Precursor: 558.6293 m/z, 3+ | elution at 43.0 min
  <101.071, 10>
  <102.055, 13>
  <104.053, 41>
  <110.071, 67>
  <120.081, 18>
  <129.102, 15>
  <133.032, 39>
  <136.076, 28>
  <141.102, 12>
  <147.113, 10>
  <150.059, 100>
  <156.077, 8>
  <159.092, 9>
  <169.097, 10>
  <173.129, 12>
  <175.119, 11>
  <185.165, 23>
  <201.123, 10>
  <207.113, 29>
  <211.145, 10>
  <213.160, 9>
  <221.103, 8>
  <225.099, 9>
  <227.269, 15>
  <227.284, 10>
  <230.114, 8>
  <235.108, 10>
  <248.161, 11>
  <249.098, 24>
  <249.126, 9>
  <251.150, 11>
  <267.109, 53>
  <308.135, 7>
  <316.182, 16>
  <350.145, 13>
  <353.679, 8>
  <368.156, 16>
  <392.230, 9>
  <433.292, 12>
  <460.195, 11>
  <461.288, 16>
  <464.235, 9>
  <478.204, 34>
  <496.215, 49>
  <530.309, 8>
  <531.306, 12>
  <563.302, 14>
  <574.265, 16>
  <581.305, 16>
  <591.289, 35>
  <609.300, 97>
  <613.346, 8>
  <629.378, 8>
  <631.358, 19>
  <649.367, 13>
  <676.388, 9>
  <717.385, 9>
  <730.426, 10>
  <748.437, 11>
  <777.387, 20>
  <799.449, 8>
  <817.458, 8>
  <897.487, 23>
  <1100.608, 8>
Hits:
* EHTQLPAPLLHSTVM (confidence 99%)
PTMs: none
Formula: C74H120N20O22S
Monoisotopic mass: 1672.8607 Da
Precursor mass error: +3.2 ppm
Backbone bonds with an ion: 9 of 14
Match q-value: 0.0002
Observed mass: 1672.866 Da
Order not fixed by the main ion series: E1-H2, P8-L10, H11-T13
Peak annotations:
101.071,Q immonium
102.055,a1
104.053,M immonium
110.071,H immonium
141.102,int(PA-CO)
150.059,y1
169.097,int(PA)
173.129,int(TV-CO)
201.123,int(TV)
211.145,int(LP)
225.099,int(HS)
230.114,int(TQ)
249.098,b2-H2O
249.126,y2
251.150,int(LH)
267.109,b2
350.145,b3-H2O
353.679,b6^2
368.156,b3
461.288,int(PLLH)
478.204,b4-H2O
496.215,b4
574.265,y5
581.305,a5
591.289,b5-H2O
609.300,b5
629.378,int(PAPLLH)
649.367,int(PLLHST)
777.387,b7
897.487,y8
1100.608,b10

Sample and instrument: Digestion enzyme: trypsin. For these spectra the fragmentation method was HCD.